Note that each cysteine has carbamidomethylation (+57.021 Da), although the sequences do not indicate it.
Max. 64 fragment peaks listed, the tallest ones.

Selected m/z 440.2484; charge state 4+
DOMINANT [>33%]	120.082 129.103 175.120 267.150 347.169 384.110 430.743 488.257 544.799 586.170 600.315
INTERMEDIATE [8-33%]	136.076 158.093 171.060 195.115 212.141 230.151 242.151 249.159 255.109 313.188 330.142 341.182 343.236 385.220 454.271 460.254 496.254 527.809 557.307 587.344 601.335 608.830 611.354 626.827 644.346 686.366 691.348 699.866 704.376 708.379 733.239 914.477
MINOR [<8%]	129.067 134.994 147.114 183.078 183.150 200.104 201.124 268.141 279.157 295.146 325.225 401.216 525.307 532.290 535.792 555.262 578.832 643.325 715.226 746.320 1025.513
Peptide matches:
#1 TKIQAQIDRFPIGDR - 99%
Molecular formula: C77H128N24O23
Calculated monoisotopic mass: 1756.9584 Da
Precursor mass error: +3.5 ppm
Matched intensity: 63%
Source protein: Ran-binding protein 9 (RANBP9, Q96S59)
Location: 347-361
Stretches of unproven order: T1-K2, G13-D14
Labelled peaks: immonium F at 120.082, y1-NH3 at 158.093, y1 at 175.120, internal QA at 200.104, b2-H2O at 212.141, b2 at 230.151, internal IQ at 242.151, y5^2+ at 279.157, internal IQA at 313.188, b3-H2O at 325.225, y3-NH3 at 330.142, b3 at 343.236, y3 at 347.169, internal IDR at 385.220, y7^2+ at 430.743, b4-NH3 at 454.271, y4 at 460.254, y8^2+ at 488.257, b5-NH3 at 525.307, b9^2+ at 527.809, internal IDRF at 532.290, y9-H2O^2+ at 535.792, y9^2+ at 544.799, y5 at 557.307, y10-NH3^2+ at 600.315, b10^2+ at 601.335, y10^2+ at 608.830, y11^2+ at 644.346, y6-H2O at 686.366, y12-NH3^2+ at 699.866, y6 at 704.376, y12^2+ at 708.379

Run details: Source organism: Homo sapiens. Proteins were digested with trypsin. Fragmentation: HCD.